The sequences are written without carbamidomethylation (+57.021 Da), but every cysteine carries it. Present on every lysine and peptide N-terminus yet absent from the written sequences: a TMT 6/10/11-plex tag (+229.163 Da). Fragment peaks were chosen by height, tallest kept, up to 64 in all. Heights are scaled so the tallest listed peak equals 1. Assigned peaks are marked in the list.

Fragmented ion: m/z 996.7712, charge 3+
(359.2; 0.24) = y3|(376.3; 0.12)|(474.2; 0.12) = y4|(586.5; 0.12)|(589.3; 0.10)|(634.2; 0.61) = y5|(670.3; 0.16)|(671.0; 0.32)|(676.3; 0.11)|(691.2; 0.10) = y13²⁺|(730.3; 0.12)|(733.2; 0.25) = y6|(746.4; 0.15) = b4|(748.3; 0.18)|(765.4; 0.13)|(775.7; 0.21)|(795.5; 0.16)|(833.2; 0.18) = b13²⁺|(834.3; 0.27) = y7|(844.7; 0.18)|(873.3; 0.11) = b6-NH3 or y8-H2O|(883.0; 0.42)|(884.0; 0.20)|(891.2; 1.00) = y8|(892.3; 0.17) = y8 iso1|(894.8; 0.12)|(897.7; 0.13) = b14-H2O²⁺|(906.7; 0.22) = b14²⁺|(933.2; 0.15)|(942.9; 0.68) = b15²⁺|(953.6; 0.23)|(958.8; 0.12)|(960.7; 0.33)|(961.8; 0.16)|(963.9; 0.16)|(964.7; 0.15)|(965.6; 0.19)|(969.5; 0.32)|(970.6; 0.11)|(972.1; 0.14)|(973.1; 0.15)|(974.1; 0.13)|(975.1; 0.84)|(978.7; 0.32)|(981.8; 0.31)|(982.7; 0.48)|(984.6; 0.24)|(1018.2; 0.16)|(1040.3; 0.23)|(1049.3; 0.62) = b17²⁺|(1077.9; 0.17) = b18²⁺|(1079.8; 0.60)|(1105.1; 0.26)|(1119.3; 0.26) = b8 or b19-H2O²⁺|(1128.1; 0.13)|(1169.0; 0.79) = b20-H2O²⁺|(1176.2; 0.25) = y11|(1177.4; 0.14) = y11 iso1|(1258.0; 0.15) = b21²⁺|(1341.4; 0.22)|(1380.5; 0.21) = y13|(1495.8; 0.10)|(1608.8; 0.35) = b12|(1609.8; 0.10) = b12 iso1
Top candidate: QDLCGSQTCDTLGM[+15.9949]ADVGTVCDPSR (almost certain)
Precursor mass error: -0.5 ppm
Explained intensity: 45%
Source protein: A disintegrin and metalloproteinase with thrombospondin motifs 1 (ADAMTS1, Q9UHI8)
Residues the ladder does not order: Q1-C4, G5-L12, D16-V17, P23-R25

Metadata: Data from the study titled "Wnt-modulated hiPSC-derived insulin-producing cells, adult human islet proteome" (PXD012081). The sample under study is from Homo sapiens. Conditions of this sample: run type: fraction series; material: hiPSC-derived pancreatic endocrine cells and adult pancreatic islets (mixed in TMT pool); extract: basic pH reversed-phase peptide fraction. The protein sample was treated with trypsin for digestion. The fragmentation method was CID, and the measurements were made on Orbitrap Fusion. Expect fragment mass errors of up to 0.5 m/z.